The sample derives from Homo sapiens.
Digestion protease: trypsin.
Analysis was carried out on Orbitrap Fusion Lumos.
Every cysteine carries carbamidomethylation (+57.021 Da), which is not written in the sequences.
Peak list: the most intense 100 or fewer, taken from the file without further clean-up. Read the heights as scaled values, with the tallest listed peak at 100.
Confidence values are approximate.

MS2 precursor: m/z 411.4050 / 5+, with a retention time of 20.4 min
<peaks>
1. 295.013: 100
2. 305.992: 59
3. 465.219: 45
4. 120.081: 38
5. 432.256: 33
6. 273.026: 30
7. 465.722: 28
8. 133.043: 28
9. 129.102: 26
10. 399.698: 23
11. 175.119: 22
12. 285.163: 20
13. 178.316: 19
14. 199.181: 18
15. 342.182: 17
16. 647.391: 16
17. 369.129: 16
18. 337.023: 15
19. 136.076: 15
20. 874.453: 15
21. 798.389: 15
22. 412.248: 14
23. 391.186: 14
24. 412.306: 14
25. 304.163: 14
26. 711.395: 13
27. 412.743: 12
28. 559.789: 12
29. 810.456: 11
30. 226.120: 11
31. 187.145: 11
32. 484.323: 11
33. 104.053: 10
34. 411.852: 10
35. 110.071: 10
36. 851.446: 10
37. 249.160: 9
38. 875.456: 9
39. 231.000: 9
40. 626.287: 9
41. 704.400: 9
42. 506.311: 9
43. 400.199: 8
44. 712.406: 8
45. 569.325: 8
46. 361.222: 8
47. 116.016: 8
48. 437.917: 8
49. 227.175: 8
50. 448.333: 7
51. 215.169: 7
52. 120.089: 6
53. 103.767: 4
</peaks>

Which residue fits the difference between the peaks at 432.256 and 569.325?
They sit 137.069 apart, and that matches histidine (H) (residue mass 137.059).

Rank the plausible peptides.
1) LLKEYGFCIMDNHKER (very strong)

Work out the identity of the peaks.
m/z 175.119: y1
m/z 304.163: y2
m/z 432.256: y3
m/z 569.325: y4
m/z 285.163: y4++
m/z 342.182: y5++
m/z 798.389: y6
m/z 399.698: y6++
m/z 465.219: y7++
m/z 227.175: b2
m/z 704.400: b6
m/z 391.186: y6-NH3++
m/z 199.181: a2
m/z 104.053: imm(M)
m/z 110.071: imm(H)
m/z 120.081: imm(F)
m/z 133.043: imm(C(cam))
m/z 136.076: imm(Y)
m/z 400.199: y6++ M+1
m/z 465.722: y7++ M+1